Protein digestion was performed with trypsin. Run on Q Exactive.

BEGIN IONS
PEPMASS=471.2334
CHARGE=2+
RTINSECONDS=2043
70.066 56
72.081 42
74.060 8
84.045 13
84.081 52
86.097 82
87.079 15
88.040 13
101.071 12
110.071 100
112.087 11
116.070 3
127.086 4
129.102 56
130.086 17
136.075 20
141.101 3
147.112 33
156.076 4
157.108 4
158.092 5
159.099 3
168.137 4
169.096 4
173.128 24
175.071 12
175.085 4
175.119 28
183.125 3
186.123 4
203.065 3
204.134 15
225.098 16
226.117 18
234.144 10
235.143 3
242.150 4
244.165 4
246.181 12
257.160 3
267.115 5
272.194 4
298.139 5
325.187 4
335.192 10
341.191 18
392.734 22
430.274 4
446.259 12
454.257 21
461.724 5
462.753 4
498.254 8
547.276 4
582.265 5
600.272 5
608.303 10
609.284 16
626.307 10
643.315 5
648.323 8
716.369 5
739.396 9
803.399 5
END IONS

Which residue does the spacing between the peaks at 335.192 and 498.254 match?
The spacing of 163.062 matches tyrosine (Y), whose residue mass is 163.063.

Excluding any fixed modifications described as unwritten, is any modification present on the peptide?
None to report.

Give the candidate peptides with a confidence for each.
DSIQYTSK
Probability correct: 0.99

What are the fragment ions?
74.060 immonium T, 84.045 immonium Q-NH3, 84.081 immonium K-NH3, 86.097 immonium L/I, 88.040 a(1), 101.071 immonium Q, 129.102 y(1)-H2O, 130.086 y(1)-NH3, 136.075 immonium Y, 147.112 y(1), 175.071 a(2), 203.065 b(2), 234.144 y(2), 298.139 b(3)-H2O, 335.192 y(3), 498.254 y(4), 608.303 y(5)-H2O, 609.284 y(5)-NH3, 626.307 y(5), 739.396 y(6)

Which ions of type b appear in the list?
b2.